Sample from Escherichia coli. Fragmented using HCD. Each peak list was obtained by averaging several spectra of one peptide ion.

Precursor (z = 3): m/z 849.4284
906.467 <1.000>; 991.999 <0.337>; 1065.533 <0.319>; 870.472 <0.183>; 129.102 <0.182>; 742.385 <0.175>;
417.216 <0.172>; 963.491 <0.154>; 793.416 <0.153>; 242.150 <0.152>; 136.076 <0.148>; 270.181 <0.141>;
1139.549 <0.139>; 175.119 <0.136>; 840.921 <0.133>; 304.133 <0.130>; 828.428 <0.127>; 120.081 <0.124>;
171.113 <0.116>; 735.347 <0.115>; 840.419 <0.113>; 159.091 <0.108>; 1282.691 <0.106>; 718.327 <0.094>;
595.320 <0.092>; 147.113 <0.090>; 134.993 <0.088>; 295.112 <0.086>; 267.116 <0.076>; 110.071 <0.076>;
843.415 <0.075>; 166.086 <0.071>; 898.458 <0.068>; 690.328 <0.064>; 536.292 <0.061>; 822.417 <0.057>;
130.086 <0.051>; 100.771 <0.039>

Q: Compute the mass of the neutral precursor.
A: From (m/z − 1.00728) × 3 we get 2545.263 Da.

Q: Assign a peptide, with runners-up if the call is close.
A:
1. IGVM(ox)FGNPETTTGGNALKFYASVR | 99%

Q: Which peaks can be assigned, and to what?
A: y17^2 906.467 | y19^2 991.999 | y20^2 1065.533 | y7 870.472 | y6 742.385 | b4 417.216 | y18^2 963.491 | y15^2 793.416 | immonium Y 136.076 | b3 270.181 | y1 175.119 | internal GVM(ox) 304.133 | immonium F 120.081 | b2 171.113 | b7 735.347 | y12 1282.691 | b7-NH3 718.327 | y5 595.320 | internal M(ox)F 295.112 | internal M(ox)F-CO 267.116 | precursor-H2O^3 843.415

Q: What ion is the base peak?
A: The ion observed at m/z 906.467 is y17^2. It represents the last 17 residues (PETTTGGNALKFYASVR), charge 2+.

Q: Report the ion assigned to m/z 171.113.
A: What appears at m/z 171.113 is b2, namely the first 2 residues (IG), charge 1+.

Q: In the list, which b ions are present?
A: b2, b3, b4 and b7.

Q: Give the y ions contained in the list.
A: y1, y5, y6, y7, y12, y15, y17, y18, y19 and y20.